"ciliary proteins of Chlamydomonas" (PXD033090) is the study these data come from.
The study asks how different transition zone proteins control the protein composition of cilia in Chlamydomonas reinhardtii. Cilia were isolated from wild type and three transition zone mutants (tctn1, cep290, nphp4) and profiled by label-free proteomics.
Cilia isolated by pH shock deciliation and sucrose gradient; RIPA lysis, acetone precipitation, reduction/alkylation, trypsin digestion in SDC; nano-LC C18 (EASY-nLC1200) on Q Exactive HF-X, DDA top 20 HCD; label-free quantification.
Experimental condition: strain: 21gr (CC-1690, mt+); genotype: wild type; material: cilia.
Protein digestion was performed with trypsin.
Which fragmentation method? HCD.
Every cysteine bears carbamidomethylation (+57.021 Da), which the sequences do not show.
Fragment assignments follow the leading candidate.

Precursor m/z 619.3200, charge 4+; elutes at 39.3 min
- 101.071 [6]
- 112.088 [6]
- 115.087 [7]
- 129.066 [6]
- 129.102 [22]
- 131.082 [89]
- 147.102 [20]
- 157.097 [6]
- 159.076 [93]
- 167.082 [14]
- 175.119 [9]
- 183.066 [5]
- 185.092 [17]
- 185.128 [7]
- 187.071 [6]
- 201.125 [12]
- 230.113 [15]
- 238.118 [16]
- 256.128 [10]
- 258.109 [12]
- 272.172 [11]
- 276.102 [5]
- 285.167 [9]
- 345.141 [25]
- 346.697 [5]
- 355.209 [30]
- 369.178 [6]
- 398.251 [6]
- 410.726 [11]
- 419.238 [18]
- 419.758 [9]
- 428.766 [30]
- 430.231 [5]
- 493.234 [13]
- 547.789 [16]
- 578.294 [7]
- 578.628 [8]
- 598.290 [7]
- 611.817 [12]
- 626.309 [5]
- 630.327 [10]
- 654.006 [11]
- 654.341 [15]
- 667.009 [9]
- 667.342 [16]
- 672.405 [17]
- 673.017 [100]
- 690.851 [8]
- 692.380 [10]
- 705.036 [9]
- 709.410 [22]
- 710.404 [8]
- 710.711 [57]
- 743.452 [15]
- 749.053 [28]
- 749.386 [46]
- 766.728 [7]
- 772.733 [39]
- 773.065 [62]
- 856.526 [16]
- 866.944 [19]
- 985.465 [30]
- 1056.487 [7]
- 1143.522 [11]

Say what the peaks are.
175.119	y1
272.172	y2
709.410	y6
355.209	y6²⁺
419.238	y7²⁺
611.817	y12²⁺
866.944	y18²⁺
578.294	y18³⁺
630.327	y19³⁺
654.006	y20³⁺
673.017	y21³⁺
710.711	y22³⁺
749.053	y23³⁺
772.733	y24³⁺
159.076	b2
230.113	b3
345.141	b4
547.789	b12²⁺
690.851	b16²⁺
692.380	y6-NH3
346.697	y6-NH3²⁺
410.726	y7-NH3²⁺
131.082	a2
129.066	internal GA
157.097	internal PS-CO
167.082	internal PS-H2O
185.092	internal PS
187.071	internal AD
238.118	internal PSA-H2O
256.128	internal PSA
258.109	internal EQ
285.167	internal GAR
398.251	internal LGAR
101.071	Q immonium
112.088	R-NH3 immonium
578.628	y18³⁺ 13C
654.341	y20³⁺ 13C
749.386	y23³⁺ 13C
773.065	y24³⁺ 13C

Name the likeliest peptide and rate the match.
SAADLGARPPSAGTGAGAEQPPSRPR
Confidence in the match: confident

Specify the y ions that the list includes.
y1, y2, y6, y7, y12, y18, y19, y20, y21, y22, y23 and y24.